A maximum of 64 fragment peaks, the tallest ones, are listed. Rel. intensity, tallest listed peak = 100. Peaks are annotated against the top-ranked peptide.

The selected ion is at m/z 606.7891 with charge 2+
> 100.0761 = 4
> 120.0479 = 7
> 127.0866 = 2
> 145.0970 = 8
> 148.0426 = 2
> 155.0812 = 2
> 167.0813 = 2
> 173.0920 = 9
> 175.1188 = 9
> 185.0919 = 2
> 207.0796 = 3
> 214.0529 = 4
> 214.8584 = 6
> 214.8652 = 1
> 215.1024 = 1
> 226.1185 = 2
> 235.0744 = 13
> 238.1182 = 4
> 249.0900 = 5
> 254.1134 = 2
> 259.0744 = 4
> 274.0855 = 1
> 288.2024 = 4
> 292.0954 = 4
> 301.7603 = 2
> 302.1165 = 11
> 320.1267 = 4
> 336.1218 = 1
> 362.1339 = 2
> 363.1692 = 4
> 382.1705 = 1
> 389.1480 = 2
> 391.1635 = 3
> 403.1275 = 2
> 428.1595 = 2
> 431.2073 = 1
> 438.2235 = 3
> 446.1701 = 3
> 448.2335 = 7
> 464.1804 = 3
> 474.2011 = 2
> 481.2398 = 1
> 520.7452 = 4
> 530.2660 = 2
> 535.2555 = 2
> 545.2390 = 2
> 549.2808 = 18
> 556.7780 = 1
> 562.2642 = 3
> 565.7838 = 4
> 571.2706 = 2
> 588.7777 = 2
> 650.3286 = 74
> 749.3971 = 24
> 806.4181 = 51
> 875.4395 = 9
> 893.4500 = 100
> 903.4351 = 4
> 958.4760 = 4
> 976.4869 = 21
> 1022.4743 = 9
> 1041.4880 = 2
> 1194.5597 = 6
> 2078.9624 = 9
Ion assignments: 145.0970: a2, 155.0812: b2-H2O, 173.0920: b2, 175.1188: y1, 207.0796: internal M[+15.9949]S-CO, 235.0744: internal M[+15.9949]S, 249.0900: internal TM[+15.9949], 274.0855: internal M[+15.9949]SG-H2O, 288.2024: y2, 292.0954: internal M[+15.9949]SG, 302.1165: b3-H2O, 320.1267: b3, 336.1218: internal TM[+15.9949]S, 389.1480: b4-H2O, 391.1635: internal M[+15.9949]SGV, 431.2073: y3-NH3, 438.2235: y8-H2O^2, 446.1701: b5-H2O, 448.2335: y3, 464.1804: b5, 520.7452: y9^2, 545.2390: b6-H2O, 549.2808: y4, 562.2642: y10-H2O^2, 571.2706: y10^2, 650.3286: y5, 749.3971: y6, 806.4181: y7, 875.4395: y8-H2O, 893.4500: y8, 976.4869: y9-CH4SO, 1022.4743: y9-H2O
Leading candidate: ATM[+15.9949]SGVTTC[+57.0215]LR (confident)
Modifications: oxidation on M3 and carbamidomethylation on C9 | Formula: C47H85N15O18S2 | Theoretical neutral mass: 1211.5638 Da | Precursor mass error: -0.2 ppm | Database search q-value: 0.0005 | Observed mass: 1211.564 Da | Peptide ends: one end was not made by the enzyme

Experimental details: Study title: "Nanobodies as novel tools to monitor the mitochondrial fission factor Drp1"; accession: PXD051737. The sample comes from Homo sapiens. Sample conditions: strain: U2OS; material: cell lysate pull-down (bound fraction); extract: nanotrap immunoprecipitation. The enzyme used for digestion was trypsin. The experiment used Q Exactive HF as its mass spectrometer. These are deconvoluted peaks, so an ion of higher charge, the precursor included, can appear at its 1+ m/z.